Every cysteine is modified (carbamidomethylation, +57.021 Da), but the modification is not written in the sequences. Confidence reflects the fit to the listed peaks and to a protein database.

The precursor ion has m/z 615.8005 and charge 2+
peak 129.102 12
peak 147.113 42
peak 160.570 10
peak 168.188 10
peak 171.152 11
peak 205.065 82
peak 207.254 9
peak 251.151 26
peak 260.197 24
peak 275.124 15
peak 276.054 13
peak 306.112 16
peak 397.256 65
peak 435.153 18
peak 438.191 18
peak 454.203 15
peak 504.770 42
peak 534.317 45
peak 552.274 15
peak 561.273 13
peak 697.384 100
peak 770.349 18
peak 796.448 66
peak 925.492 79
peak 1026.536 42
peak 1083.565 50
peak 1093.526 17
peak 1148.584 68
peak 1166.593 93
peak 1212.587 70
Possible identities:
#1 M[Oxidation]GTEVYHHLK, confident
Mods: oxidation on M1
Molecular formula: C54H83N15O16S
Explained intensity: 69%
Backbone bonds with an ion: 9 of 9
Explained peaks: y_1-H2O = 129.102, y_1 = 147.113, b_2 = 205.065, internal HL = 251.151, y_2 = 260.197, internal HH = 275.124, b_3 = 306.112, y_3 = 397.256, b_4 = 435.153, internal YHH = 438.191, y_8-H2O 2+ = 504.770, y_4 = 534.317, y_5 = 697.384, b_7-CH4SO = 770.349, y_6 = 796.448, y_7 = 925.492, y_8 = 1026.536, y_9 = 1083.565

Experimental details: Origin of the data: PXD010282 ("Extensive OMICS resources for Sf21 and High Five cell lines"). Organisms in this study: Spodoptera frugiperda and Trichoplusia ni. Digestion of the proteins employed trypsin. Fragment peaks have been charge-reduced to 1+ wherever their charge could be determined.